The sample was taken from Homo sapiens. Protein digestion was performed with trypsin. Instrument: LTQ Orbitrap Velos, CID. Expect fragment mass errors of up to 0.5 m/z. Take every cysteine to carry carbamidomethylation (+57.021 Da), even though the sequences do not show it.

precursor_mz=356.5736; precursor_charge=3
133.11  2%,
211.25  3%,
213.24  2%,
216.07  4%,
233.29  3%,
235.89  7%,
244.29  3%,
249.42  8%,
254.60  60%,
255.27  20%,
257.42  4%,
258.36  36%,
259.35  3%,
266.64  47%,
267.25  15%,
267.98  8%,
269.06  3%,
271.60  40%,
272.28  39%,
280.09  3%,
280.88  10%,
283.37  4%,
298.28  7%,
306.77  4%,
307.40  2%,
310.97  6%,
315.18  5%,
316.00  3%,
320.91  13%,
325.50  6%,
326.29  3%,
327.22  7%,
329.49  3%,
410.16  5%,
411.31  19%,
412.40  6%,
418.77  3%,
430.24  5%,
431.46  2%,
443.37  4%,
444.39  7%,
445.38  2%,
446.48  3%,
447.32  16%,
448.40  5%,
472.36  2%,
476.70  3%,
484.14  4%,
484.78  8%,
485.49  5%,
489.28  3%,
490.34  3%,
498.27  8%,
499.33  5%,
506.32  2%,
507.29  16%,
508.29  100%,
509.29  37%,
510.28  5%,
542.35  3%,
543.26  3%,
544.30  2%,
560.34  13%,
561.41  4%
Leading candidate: VK(+4.03)TNLPIFK(+4.03) (99%)
PTMs: a SILAC label on K2 and a SILAC label on K9 | Elemental formula: C51H78[2H]8N12O12 | Calculated monoisotopic mass: 1066.6990 Da | Explained intensity: 42% | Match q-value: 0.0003 | Protein match: Sorting nexin-3 (SNX3, O60493) | Position in protein: 53-61 | Species: Homo sapiens | Measured neutral mass: 1066.699 Da | Residues whose order the peaks leave open: K2-N4, F8-K9
Assignments:
133.11  2% [none],
211.25  3% [none],
213.24  2% [none],
216.07  4% [none],
233.29  3% [none],
235.89  7% [none],
244.29  3% [none],
249.42  8% [none],
254.60  60% [y4++],
255.27  20% [none],
257.42  4% [none],
258.36  36% [none],
259.35  3% [none],
266.64  47% [none],
267.25  15% [none],
267.98  8% [none],
269.06  3% [none],
271.60  40% [none],
272.28  39% [none],
280.09  3% [none],
280.88  10% [b5++],
283.37  4% [none],
298.28  7% [y2],
306.77  4% [none],
307.40  2% [none],
310.97  6% [none],
315.18  5% [none],
316.00  3% [none],
320.91  13% [none],
325.50  6% [none],
326.29  3% [none],
327.22  7% [none],
329.49  3% [none],
410.16  5% [none],
411.31  19% [y3],
412.40  6% [y3 isotope],
418.77  3% [none],
430.24  5% [none],
431.46  2% [none],
443.37  4% [none],
444.39  7% [none],
445.38  2% [none],
446.48  3% [none],
447.32  16% [b4],
448.40  5% [b4 isotope],
472.36  2% [none],
476.70  3% [none],
484.14  4% [none],
484.78  8% [y8++],
485.49  5% [none],
489.28  3% [none],
490.34  3% [none],
498.27  8% [none],
499.33  5% [none],
506.32  2% [none],
507.29  16% [none],
508.29  100% [y4],
509.29  37% [y4 isotope],
510.28  5% [none],
542.35  3% [none],
543.26  3% [none],
544.30  2% [none],
560.34  13% [b5],
561.41  4% [b5 isotope]